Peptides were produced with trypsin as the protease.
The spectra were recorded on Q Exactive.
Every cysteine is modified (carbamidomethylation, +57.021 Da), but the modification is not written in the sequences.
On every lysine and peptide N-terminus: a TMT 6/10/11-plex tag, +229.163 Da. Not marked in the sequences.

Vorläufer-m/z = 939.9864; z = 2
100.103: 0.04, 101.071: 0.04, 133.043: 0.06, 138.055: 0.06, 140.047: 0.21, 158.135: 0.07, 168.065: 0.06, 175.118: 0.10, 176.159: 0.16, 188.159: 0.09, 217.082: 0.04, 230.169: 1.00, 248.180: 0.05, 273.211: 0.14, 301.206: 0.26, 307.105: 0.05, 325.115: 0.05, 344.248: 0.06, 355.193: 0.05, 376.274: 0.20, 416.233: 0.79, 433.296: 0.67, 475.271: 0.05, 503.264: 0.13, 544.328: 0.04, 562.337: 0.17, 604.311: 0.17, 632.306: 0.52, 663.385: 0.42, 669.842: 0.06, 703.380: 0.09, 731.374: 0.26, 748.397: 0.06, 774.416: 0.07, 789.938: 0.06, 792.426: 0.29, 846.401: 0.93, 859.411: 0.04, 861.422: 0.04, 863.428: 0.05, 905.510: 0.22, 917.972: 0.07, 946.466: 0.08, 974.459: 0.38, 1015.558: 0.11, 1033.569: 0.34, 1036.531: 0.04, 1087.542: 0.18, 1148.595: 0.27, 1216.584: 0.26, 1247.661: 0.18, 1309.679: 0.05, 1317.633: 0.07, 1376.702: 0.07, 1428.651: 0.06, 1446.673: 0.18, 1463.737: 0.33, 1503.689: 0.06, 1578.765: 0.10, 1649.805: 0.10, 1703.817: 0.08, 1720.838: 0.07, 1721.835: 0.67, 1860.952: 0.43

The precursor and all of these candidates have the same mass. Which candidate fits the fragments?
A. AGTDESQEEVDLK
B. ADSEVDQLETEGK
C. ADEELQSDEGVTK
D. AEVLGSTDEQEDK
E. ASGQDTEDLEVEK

Choose B, ADSEVDQLETEGK. The number of matched b and y ions is 4 for A, 24 for B, 6 for C, 5 for D and 4 for E.

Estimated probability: 99%
Explained peaks: 376.274 = y1 +K; 433.296 = y2 +G; 562.337 = y3 +E; 663.385 = y4 +T; 792.426 = y5 +E; 905.510 = y6 +L; 1033.569 = y7 +Q; 1148.595 = y8 +D; 1247.661 = y9 +V; 1376.702 = y10 +E; 1463.737 = y11 +S; 1578.765 = y12 +D; 301.206 = b1 +A; 416.233 = b2 +D; 503.264 = b3 +S; 632.306 = b4 +E; 731.374 = b5 +V; 846.401 = b6 +D; 974.459 = b7 +Q; 1087.542 = b8 +L; 1216.584 = b9 +E; 1317.633 = b10 +T; 1446.673 = b11 +E; 1503.689 = b12 +G; 544.328 = y3-18; 774.416 = y5-18; 1015.558 = y7-18; 1428.651 = b11-18; 273.211 = a1; 475.271 = a3; 604.311 = a4; 703.380 = a5; 946.466 = a7; 217.082 = internal SE; 101.071 = Imm-Q; 230.169 = cleaved tag